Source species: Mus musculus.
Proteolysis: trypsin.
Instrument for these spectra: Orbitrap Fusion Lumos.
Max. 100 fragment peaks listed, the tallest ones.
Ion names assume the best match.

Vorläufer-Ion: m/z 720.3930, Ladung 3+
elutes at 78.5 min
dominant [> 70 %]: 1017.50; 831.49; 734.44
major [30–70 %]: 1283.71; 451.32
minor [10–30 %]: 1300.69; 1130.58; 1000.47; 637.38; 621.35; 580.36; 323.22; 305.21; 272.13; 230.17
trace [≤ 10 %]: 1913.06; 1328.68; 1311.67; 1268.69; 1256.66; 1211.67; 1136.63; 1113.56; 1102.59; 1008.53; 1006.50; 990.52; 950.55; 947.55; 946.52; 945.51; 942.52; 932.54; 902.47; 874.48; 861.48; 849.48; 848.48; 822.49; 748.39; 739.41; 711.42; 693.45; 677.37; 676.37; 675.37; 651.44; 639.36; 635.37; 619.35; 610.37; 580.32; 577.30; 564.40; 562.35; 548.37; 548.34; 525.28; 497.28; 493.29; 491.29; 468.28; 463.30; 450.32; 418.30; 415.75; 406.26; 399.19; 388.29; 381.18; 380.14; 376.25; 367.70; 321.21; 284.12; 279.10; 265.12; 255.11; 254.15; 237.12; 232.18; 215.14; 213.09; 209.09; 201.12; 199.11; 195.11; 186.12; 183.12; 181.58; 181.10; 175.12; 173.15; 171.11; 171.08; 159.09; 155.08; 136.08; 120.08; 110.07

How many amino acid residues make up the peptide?
17 residues in total.

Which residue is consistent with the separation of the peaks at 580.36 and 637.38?
gap=57.02; residue=glycine (G); residue mass=57.02

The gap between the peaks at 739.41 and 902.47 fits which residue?
The gap is 163.06, which matches tyrosine (Y), residue mass 163.06.

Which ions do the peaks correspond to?
y1 (451.32), y2 (580.36), y3 (637.38), y4 (734.44), y5 (831.49), y6 (932.54), b2 (272.13), b5 (525.28), b7 (739.41), b8 (902.47), b9 (1017.50), b10 (1130.58), b12 (1328.68), y2-H2O (562.35), b2-NH3 (255.11), b9-NH3 (1000.47), b10-NH3 (1113.56), a5 (497.28), a7 (711.42), a8 (874.48), a10 (1102.59), a12 (1300.69), int. PG (155.08), int. PT-CO (171.11), int. PT-H2O (181.10), int. PP (195.11), int. PT (199.11), int. DP (213.09), int. IT (215.14), int. TY-CO (237.12), int. PGV (254.15), int. TY (265.12), int. YD (279.10), int. PGE (284.12), int. TYD (380.14), int. PPGE (381.18), int. PGVIT (468.28), imm Y (136.08), cleaved tag (305.21)

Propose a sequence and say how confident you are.
RDPGVITYDLPTPPGEK(+304.21)
Probability: 0.99

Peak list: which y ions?
y1, y2, y3, y4, y5 and y6.

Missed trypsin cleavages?
Missed cleavages: 1; C-terminal to R1.

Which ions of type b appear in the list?
b2, b5, b7, b8, b9, b10 and b12.

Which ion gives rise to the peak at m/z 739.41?
m/z 739.41 = b7; the first 7 residues (RDPGVIT), charge 1+.